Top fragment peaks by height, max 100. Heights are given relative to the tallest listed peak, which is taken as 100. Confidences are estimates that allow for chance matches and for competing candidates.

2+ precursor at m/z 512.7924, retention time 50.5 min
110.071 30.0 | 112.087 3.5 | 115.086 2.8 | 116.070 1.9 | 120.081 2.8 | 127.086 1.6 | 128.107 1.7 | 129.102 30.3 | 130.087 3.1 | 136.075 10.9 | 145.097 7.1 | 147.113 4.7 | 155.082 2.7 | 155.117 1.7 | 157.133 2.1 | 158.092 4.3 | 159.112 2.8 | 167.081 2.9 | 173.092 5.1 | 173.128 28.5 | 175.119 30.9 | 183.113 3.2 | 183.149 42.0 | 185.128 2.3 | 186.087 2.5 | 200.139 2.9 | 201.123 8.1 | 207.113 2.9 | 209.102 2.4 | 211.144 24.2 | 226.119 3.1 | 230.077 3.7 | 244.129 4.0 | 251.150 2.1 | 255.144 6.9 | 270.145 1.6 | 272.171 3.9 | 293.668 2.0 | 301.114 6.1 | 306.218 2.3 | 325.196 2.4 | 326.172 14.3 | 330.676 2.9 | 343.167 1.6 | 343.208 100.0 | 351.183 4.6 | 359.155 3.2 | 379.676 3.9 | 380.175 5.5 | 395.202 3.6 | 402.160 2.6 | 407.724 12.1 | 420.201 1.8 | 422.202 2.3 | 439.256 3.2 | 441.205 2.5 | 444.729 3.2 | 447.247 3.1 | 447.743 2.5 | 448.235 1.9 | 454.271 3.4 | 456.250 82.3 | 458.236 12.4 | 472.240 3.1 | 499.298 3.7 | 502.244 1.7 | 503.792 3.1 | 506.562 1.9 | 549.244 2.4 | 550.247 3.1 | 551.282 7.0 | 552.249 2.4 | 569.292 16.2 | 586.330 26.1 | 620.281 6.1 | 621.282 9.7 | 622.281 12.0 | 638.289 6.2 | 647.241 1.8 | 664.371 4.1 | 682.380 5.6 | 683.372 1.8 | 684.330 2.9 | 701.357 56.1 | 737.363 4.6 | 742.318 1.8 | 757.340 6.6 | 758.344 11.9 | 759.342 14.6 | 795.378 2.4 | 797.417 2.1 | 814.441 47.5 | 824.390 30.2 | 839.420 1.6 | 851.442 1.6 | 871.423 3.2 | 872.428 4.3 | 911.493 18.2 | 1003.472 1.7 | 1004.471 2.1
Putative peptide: LPLDKDPAR
Confidence: high
Modified residues: none | Elemental formula: C45H77N13O14 | Calculated mass: 1023.5713 Da | Precursor error: -1.0 ppm | From protein: Plectin (Plec, Q9QXS1) | Protein positions: 1154-1162 | Organism: Mus musculus | Neutral mass: 1023.570 Da | Order taken from the database: P7-A8
Matched peaks:
* 112.09 = imm(R-NH3)
* 158.09 = y1-NH3
* 175.12 = y1
* 183.15 = a2
* 211.14 = b2
* 244.13 = internal DK
* 293.67 = y5^2+
* 306.22 = b3-H2O
* 325.20 = y3-H2O
* 326.17 = internal PLD
* 343.21 = y3
* 351.18 = y6^2+
* 359.16 = internal DKD
* 407.72 = y7^2+
* 439.26 = b4
* 441.21 = y4-NH3
* 447.25 = y8-H2O^2+
* 456.25 = y8^2+
* 458.24 = y4
* 472.24 = internal LDKD
* 503.79 = parent-H2O^2+
* 569.29 = internal PLDKD
* 586.33 = y5
* 664.37 = b6-H2O
* 682.38 = b6
* 684.33 = y6-NH3
* 701.36 = y6
* 797.42 = y7-NH3
* 814.44 = y7
* 911.49 = y8

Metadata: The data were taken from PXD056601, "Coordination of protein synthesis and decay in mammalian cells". Sample origin: Mus musculus. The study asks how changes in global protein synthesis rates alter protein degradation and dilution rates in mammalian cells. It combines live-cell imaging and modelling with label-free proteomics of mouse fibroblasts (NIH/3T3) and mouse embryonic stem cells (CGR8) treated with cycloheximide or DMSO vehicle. Cleaved with trypsin. Note that the data were acquired on Orbitrap Exploris 480 with HCD fragmentation.